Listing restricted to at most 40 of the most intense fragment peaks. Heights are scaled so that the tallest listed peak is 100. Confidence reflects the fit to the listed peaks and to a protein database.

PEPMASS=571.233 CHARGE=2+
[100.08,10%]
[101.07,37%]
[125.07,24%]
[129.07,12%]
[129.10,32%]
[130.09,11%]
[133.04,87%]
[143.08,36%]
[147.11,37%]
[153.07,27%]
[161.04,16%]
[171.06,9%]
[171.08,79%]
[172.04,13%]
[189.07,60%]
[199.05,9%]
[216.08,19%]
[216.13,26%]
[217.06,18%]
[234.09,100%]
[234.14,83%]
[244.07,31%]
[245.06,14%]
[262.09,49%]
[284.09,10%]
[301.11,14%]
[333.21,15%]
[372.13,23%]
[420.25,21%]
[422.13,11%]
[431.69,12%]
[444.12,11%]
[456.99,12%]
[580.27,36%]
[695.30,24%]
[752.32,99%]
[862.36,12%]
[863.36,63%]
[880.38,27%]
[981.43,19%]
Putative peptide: C[Carbamidomethyl]TQGDC[Carbamidomethyl]SVSK
Estimated confidence: almost certain, 99%
PTMs: carbamidomethylation on C1 and carbamidomethylation on C6
Intensity explained: 69%
Measured neutral mass: 1140.451 Da
Order not shown by the fragments: none
Peak labels: 234.09 [a2]; 752.32 [y7]; 133.04 [a1]; 234.14 [y2]; 863.36 [y8-NH3]; 262.09 [b2]; 147.11 [y1]; 101.07 [imm. Q]; 580.27 [y5]; 129.10 [y1-H2O]; 244.07 [b2-H2O]; 880.38 [y8]; 216.13 [y2-H2O]; 695.30 [y6]; 372.13 [b3-H2O]; 420.25 [y4]; 981.43 [y9]; 333.21 [y3]; 301.11 [int(QGD)]; 862.36 [y8-H2O]; 431.69 [y8-H2O(2+)]; 130.09 [y1-NH3]

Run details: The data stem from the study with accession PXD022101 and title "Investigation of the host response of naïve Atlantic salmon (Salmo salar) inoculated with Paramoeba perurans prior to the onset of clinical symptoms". The sample is from Salmo salar. Recorded for this sample: material: blood serum. Enzymatic digestion was performed using trypsin. Acquisition details: instrument Q Exactive, fragmentation HCD.